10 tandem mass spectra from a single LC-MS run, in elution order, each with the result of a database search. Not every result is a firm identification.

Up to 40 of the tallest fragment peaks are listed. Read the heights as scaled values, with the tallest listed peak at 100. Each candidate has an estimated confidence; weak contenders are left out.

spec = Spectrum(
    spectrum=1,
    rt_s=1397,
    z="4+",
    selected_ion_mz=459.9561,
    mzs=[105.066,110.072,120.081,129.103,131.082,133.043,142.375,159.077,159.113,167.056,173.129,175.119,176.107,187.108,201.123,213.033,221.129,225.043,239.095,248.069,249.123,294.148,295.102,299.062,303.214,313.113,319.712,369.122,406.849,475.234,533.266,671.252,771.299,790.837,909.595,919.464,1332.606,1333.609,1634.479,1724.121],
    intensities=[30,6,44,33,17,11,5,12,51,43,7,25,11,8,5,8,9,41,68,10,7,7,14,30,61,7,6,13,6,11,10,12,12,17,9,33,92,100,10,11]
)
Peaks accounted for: 175.12 y1 +R | 303.21 y2 +K | 533.27 y4 +DD | 1332.61 y11 | 159.08 b2 +AS | 131.08 a2 | 133.04 immonium C(cam) | 1333.61 y11 13C
Best candidate: ASVSC(+57.02)PTDKENDDDKR
Confidence in the match: highly likely, 90%
PTMs: carbamidomethylation on C5; Error: -0.1 ppm; Bond coverage: 5 of 15

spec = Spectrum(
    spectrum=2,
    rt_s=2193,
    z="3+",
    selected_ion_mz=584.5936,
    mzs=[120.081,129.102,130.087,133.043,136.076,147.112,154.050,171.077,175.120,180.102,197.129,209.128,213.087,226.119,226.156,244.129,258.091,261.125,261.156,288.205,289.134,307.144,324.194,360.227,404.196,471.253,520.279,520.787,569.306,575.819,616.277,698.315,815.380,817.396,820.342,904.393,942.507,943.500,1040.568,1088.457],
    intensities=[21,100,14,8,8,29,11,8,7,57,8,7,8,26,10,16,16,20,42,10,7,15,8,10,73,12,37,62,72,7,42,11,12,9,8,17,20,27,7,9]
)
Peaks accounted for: 147.11 y1 +K | 307.14 y2 +C(+57.02) | 404.20 y3 +P | 616.28 y5 +PD | 904.39 y7 +C(+57.02)K | 261.13 b2 +LM(+15.99) | 129.10 y1-H2O | 130.09 y1-NH3 | 289.13 y2-H2O | 197.13 b2-CH4SO | 133.04 immonium C(cam)
Best candidate: LM(+15.99)EEETVC(+57.02)KPDPC(+57.02)K
Confidence in the match: highly likely, 90%
PTMs: oxidation on M2, carbamidomethylation on C8 and carbamidomethylation on C13; Error: +0.8 ppm; Bond coverage: 6 of 13

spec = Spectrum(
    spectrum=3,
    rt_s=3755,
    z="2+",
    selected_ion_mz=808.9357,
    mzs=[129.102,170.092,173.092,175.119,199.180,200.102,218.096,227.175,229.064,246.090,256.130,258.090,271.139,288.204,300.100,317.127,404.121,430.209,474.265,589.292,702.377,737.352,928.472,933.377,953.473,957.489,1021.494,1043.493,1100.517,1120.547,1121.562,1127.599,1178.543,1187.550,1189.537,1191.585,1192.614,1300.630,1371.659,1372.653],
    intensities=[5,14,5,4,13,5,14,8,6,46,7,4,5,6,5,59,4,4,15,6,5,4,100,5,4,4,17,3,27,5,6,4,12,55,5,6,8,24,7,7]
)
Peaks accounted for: 737.35 y6 | 1021.49 y9 +NAV | 1120.55 y10 +V | 1191.59 y11 +A | 227.18 b2 +LI | 129.10 y1-H2O | 1127.60 y11-CH4SO | 199.18 a2
Best candidate: LIAQAVNAVM(+15.99)SENLK
Confidence in the match: highly likely, 90%
PTMs: oxidation on M10; Error: -2.2 ppm; Bond coverage: 5 of 14
Probable co-eluting peptide: NMALSGDPELDGEIR [z=2] - 175.12 y1 | 246.09 b2 | 288.20 y2 | 317.13 b3 | 430.21 b4 | 474.27 y4 | 589.29 y5 | 702.38 y6 | 928.47 y8 | 1043.49 y9 | 1100.52 y10 | 1187.55 y11 | 1300.63 y12

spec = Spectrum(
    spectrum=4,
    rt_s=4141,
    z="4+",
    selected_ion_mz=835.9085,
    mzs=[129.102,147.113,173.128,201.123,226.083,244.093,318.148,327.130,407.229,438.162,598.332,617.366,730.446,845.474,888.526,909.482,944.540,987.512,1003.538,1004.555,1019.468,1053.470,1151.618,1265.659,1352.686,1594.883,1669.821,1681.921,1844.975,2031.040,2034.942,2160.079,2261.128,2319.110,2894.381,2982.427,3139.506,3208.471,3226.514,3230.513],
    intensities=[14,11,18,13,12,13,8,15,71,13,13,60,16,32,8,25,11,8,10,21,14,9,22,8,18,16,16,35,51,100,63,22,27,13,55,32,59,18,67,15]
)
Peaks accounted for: 147.11 y1 +K | 598.33 y5 | 909.48 y8 +PVD | 2319.11 y20 | 2982.43 y26 | 201.12 b2 +IS | 129.10 y1-H2O | 173.13 a2
Best candidate: ISSASPDINHGLIPFGC(+57.02)YDVC(+57.02)KPVDHSINK
Confidence in the match: about even, 60%
Probable co-eluting peptide: VAM(+15.99)SNFDTGIPLPYK [z=2] - 318.15 b3 | 407.23 y3 | 617.37 y5 | 730.45 y6 | 888.53 y8

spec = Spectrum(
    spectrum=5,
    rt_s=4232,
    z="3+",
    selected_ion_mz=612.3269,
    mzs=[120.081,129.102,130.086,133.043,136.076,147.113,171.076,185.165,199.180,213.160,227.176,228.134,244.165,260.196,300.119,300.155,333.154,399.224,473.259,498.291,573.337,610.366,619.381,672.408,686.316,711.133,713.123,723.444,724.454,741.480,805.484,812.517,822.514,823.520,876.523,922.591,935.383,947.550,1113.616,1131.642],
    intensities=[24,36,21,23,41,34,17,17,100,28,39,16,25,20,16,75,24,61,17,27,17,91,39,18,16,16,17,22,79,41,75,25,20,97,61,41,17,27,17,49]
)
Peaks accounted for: 147.11 y1 +K | 260.20 y2 +L | 619.38 y5 +M(+15.99)LV | 805.48 y7 +SV | 876.52 y8 +A | 947.55 y9 +A | 1131.64 y11 +PS | 227.18 b2 +LL | 129.10 y1-H2O | 130.09 y1-NH3 | 741.48 y7-CH4SO | 812.52 y8-CH4SO | 1113.62 y11-H2O | 686.32 b6-H2O | 199.18 a2 | 133.04 immonium C(cam)
Best candidate: LLSTEC(+57.02)PSAASVM(+15.99)LVLK
Confidence in the match: almost certain, 99%
PTMs: carbamidomethylation on C6 and oxidation on M13; Error: +0.5 ppm; Bond coverage: 8 of 16
Probable co-eluting peptide: ADIVVIPAGLPR [z=2] - 300.16 b3 | 399.22 b4 | 498.29 b5 | 610.37 y6 | 822.51 y8

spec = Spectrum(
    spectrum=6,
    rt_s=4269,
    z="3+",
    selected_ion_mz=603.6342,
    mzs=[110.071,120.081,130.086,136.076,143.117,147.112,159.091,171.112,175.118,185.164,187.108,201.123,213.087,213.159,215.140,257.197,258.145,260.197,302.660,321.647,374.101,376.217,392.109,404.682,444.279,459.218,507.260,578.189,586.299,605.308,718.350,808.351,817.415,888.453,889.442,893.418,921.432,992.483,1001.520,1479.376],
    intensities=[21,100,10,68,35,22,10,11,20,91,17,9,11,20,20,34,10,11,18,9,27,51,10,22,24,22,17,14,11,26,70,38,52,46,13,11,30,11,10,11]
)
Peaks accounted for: 147.11 y1 +K | 376.22 y3 +TQ | 507.26 y4 +M | 302.66 y5 2+ +P | 718.35 y6 +N | 817.42 y7 +V | 888.45 y8 +A | 213.16 b2 +VI | 808.35 b7 | 921.43 b8 +I | 992.48 b9 +A | 130.09 y1-NH3 | 258.15 y2-NH3 | 586.30 y5-H2O | 185.16 a2 | 143.12 GI-CO internal | 171.11 GI internal | 374.10 EDM(+15.99)-H2O internal | 392.11 EDM(+15.99) internal | 120.08 immonium F
Best candidate: VIEDM(+15.99)FGIAVNPMTQK
Confidence in the match: almost certain, 99%
PTMs: oxidation on M5; Error: -2.2 ppm; Bond coverage: 9 of 15

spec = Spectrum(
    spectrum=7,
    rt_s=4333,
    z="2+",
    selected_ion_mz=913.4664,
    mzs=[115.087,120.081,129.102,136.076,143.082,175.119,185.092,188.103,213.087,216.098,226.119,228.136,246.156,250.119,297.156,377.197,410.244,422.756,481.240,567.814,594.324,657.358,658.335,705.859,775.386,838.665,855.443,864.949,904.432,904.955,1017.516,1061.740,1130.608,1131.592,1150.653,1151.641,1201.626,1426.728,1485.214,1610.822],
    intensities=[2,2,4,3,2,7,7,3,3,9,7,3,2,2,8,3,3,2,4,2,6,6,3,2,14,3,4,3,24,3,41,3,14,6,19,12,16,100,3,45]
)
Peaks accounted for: 175.12 y1 +R | 246.16 y2 +A | 377.20 y3 +M | 775.39 y7 | 904.43 y8 +E | 1017.52 y9 +L | 1130.61 y10 +I | 1201.63 y11 +A | 1610.82 y15 | 216.10 b2 +NT | 188.10 a2 | 904.96 parent-NH3 2+ | 185.09 PS internal | 226.12 PQ internal | 297.16 PQA internal | 481.24 PSPQA internal | 594.32 PSPQAI internal
Best candidate: NTPSPQAILENANVMAR
Confidence in the match: almost certain, 99%
PTMs: none; Error: +1.7 ppm; Bond coverage: 9 of 16

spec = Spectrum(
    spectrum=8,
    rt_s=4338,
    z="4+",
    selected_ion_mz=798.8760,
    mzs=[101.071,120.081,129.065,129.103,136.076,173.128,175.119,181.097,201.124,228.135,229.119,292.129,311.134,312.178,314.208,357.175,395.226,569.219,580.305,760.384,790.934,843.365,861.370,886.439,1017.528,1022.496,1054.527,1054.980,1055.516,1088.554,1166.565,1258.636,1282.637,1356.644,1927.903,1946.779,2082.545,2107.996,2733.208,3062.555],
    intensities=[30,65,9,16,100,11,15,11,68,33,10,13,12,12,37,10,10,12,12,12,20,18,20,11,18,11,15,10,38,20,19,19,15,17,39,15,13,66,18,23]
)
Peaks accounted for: 175.12 y1 +R | 312.18 y2 +H | 1356.64 y11 | 1927.90 y16 | 1166.57 y19 2+ +YQL | 861.37 b7 | 311.13 b3-NH3 | 569.22 b5-NH3 | 843.37 b7-H2O | 101.07 a1 | 357.18 NEI internal | 120.08 immonium F | 136.08 immonium Y
Best candidate: QQAEEFQYQLSQNEIFDGQQLQEVHR
Confidence in the match: about even, 60%

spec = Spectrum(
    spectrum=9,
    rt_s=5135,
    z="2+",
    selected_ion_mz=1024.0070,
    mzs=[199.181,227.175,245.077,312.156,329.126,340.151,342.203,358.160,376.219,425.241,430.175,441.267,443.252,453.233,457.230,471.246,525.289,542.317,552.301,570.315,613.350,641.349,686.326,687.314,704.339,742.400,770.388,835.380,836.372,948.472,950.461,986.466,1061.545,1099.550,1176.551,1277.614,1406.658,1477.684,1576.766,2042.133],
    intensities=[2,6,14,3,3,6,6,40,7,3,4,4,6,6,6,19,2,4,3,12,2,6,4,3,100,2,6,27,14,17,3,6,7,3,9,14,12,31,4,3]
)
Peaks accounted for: 376.22 y3 +TQK | 704.34 y6 +PC(+57.02)A | 835.38 y7 +M | 948.47 y8 +L | 1061.55 y9 +I | 1277.61 y11 +TD | 1406.66 y12 +E | 1576.77 y14 +VA | 245.08 b2 +ED | 358.16 b3 +L | 471.25 b4 +L | 570.32 b5 +V | 641.35 b6 +A | 770.39 b7 +E | 986.47 b9 +TD | 1099.55 b10 +I | 686.33 y6-H2O | 687.31 y6-NH3 | 340.15 b3-H2O | 453.23 b4-H2O | 552.30 b5-H2O | 443.25 a4 | 542.32 a5 | 613.35 a6 | 742.40 a7 | 199.18 LL-CO internal | 227.18 LL internal | 329.13 PC(+57.02)A internal | 342.20 DLL internal | 430.18 PC(+57.02)AT internal | 441.27 DLLV internal
Best candidate: EDLLVAETDILMPC(+57.02)ATQK
Confidence in the match: almost certain, 99%
PTMs: carbamidomethylation on C14; Error: -0.9 ppm; Bond coverage: 11 of 17

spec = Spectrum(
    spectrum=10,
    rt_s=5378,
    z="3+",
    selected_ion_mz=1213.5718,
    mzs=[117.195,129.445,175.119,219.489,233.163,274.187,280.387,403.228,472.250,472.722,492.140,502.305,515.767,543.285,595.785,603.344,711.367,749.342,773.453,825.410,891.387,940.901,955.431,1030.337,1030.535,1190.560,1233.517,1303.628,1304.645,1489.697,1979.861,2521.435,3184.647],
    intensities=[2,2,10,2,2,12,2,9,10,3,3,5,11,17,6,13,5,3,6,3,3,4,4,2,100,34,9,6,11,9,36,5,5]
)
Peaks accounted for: 175.12 y1 +R | 274.19 y2 +V | 403.23 y3 +E | 502.31 y4 +V | 603.34 y5 +T | 773.45 y7 +GI | 1030.54 y9 +PC(+57.02) | 515.77 y9 2+ | 1190.56 y10 +C(+57.02) | 595.79 y10 2+ | 1303.63 y11 +L | 1489.70 y13 +DA | 472.25 b4 | 543.29 b5 +A | 711.37 b7 +PA | 825.41 b8 +N | 1233.52 b11 +C(+57.02)M(+15.99)T | 1979.86 b18
Best candidate: RLSDAPANC(+57.02)M(+15.99)TPTMFAQAAVDALC(+57.02)PC(+57.02)GITVEVR
Confidence in the match: highly likely, 95%
PTMs: carbamidomethylation on C9, oxidation on M10, carbamidomethylation on C24 and carbamidomethylation on C26; Error: +3.2 ppm; Bond coverage: 16 of 32

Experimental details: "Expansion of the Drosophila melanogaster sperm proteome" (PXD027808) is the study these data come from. Organism(s): Drosophila melanogaster. Proteomic analysis of sperm isolated from seminal vesicles of Drosophila melanogaster males to expand the sperm proteome. Sperm came from 7-day-old virgin and mated males, about 300 males pooled per replicate, with two biological replicates per condition planned. The sample: strain: w1118; material: sperm from seminal vesicles; time: 7 days old; medium: cornmeal medium. Protein digestion was performed with trypsin. Acquisition was done on Q Exactive.